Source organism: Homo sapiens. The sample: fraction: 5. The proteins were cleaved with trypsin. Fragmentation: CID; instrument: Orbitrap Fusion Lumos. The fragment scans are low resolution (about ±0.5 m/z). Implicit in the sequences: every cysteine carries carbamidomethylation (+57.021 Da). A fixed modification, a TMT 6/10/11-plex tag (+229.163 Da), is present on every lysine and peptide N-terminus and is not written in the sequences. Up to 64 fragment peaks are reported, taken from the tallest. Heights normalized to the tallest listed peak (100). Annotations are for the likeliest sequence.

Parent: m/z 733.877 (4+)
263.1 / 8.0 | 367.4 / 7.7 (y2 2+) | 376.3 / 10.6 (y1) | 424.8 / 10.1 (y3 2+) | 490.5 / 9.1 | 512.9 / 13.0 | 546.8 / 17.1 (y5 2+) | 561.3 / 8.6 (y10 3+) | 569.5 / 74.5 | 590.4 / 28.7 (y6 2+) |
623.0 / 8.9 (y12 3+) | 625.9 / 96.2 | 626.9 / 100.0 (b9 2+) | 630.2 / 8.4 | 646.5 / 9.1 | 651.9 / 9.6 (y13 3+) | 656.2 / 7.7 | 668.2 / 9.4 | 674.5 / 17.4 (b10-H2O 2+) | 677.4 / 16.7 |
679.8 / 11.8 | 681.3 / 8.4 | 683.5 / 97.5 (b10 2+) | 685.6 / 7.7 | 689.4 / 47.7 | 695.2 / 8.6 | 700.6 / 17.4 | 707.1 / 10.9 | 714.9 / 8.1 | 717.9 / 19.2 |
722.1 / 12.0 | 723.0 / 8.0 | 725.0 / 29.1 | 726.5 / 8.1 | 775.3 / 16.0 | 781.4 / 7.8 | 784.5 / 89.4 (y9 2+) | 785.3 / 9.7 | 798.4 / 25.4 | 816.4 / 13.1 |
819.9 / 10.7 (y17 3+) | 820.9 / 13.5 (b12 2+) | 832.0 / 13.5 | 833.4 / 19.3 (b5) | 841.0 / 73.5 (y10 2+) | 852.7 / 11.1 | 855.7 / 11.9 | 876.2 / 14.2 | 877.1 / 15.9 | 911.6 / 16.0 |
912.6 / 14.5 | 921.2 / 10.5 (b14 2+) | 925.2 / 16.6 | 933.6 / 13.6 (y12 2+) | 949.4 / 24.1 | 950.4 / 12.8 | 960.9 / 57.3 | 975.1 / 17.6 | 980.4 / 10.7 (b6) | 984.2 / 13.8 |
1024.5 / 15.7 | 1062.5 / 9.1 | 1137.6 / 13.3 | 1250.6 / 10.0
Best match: M[+15.9949]VEEVFSNAIDCLSDEDKK, very high
Modified residues: oxidation on M1
Chemical formula: C117[13C]12H209N26[15N]3O43S2
Calculated mass: 2931.4814 Da
Share of listed intensity explained: 41%
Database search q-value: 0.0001
Protein match: Exosome RNA helicase MTR4 (MTREX, P42285)
Position in protein: 419-437
Residues the ladder does not order: M1-V2, E3-V5, N8-A9, D11-C12, D15-E16